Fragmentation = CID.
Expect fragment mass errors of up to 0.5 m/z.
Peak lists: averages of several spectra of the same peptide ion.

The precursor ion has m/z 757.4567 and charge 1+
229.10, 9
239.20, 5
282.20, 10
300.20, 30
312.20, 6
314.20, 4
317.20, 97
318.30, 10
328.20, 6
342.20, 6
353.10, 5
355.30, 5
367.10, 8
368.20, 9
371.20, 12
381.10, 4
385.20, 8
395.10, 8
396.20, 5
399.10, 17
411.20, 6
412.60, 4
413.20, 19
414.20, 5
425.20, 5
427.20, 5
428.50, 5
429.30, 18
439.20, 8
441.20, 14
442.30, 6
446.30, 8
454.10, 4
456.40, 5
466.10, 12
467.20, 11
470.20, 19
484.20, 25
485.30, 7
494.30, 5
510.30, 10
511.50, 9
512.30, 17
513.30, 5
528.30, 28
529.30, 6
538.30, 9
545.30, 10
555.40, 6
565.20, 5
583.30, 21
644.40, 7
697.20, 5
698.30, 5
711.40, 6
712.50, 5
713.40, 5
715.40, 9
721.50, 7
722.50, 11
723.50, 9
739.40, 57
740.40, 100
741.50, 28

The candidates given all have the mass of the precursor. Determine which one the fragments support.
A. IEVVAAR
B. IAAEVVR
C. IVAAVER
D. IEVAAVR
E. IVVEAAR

IVVEAAR, option E.

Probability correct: 0.99
Assigned peaks: 317.20: y3+ | 545.30: y5+ | 441.20: b4+ | 512.30: b5+ | 583.30: b6+ | 229.10: y2-NH3+ | 300.20: y3-NH3+ | 528.30: y5-NH3+ | 413.20: a4+ | 739.40: parent-H2O+ | 740.40: parent-NH3+ | 513.30: b5+ M+1 | 529.30: y5-NH3+ M+1